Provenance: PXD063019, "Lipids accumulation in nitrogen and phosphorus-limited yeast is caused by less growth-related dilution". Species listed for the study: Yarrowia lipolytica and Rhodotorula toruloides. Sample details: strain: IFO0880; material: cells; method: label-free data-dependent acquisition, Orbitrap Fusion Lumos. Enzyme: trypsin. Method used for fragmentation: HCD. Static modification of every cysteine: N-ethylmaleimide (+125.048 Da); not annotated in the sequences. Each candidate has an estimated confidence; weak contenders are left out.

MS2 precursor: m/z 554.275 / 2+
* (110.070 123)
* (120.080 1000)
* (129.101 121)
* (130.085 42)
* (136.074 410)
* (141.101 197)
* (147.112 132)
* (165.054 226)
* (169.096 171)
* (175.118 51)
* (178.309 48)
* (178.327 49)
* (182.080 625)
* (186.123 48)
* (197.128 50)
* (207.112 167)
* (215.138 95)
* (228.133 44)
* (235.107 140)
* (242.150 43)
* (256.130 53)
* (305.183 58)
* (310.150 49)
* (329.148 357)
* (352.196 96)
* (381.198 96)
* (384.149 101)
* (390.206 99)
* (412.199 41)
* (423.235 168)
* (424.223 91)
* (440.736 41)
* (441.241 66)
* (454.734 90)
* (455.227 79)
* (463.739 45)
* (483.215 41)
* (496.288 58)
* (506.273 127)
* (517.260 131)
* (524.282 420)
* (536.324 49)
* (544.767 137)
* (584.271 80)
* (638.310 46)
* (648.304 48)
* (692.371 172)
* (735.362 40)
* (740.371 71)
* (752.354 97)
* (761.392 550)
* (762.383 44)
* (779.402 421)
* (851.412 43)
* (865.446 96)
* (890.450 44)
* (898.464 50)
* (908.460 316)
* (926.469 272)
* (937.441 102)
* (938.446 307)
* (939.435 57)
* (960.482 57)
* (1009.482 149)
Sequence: ITHATPASFY [0.99]
PTMs: none; Molecular formula: C52H74N12O15; Theoretical neutral mass: 1106.5397 Da; Explained intensity: 69%; Bond coverage: 7 of 9; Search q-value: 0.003; Observed mass: 1106.535 Da; Order not fixed by the main ion series: I1-T2, P6-A7
Peak assignments: F immonium 120.080 | y1 182.080 | b8-H2O 761.392 | b8 779.402 | b5 524.282 | Y immonium 136.074 | y2 329.148 | b9-H2O 908.460 | b9 926.469 | int(PA-CO) 141.101 | b7 692.371 | int(PA) 169.096 | b4 423.235 | int(SF-CO) 207.112 | int(SF) 235.107 | b5-H2O 506.273 | H immonium 110.070 | b8 2+ 390.206 | b3 352.196 | b8-H2O 2+ 381.198 | b2 215.138 | b9-H2O 2+ 454.734 | y5 584.271 | a5 496.288 | int(PAS) 256.130 | b2-H2O 197.128 | int(THA) 310.150 | b9 2+ 463.739